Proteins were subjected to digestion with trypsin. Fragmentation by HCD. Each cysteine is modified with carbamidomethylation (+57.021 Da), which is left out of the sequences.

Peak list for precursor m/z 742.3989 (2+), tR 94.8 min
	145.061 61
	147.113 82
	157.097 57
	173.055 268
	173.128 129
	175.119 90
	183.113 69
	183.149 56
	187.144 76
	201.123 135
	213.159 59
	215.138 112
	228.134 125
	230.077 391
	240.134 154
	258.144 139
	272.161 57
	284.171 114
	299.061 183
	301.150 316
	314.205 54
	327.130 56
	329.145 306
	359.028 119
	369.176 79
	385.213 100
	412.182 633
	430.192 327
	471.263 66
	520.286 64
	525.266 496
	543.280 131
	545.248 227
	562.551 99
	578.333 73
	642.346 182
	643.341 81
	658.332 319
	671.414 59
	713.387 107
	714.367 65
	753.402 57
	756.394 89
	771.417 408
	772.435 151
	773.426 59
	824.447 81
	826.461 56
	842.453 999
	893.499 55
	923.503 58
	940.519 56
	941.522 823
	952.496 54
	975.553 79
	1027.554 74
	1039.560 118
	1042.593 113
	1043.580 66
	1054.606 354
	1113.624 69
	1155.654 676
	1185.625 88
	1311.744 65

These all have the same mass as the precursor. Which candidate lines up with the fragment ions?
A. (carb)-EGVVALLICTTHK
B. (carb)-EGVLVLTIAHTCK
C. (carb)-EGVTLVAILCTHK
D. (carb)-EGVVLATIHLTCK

The answer is C.

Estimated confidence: 0.99
Marked peaks: 147.113 is y1 | 284.171 is y2 | 545.248 is y4 | 658.332 is y5 | 771.417 is y6 | 842.453 is y7 | 941.522 is y8 | 471.263 is y8++ | 1054.606 is y9 | 1155.654 is y10 | 578.333 is y10++ | 1311.744 is y12 | 173.055 is b1 | 230.077 is b2 | 329.145 is b3 | 430.192 is b4 | 543.280 is b5 | 642.346 is b6 | 713.387 is b7 | 826.461 is b8 | 753.402 is y6-H2O | 824.447 is y7-H2O | 923.503 is y8-H2O | 412.182 is b4-H2O | 525.266 is b5-H2O | 145.061 is a1 | 301.150 is a3 | 157.097 is internal GV | 173.128 is internal VT-CO | 183.113 is internal VT-H2O | 187.144 is internal TL-CO | 201.123 is internal VT | 213.159 is internal LV | 215.138 is internal TL | 240.134 is internal GVT-H2O | 258.144 is internal GVT | 314.205 is internal VTL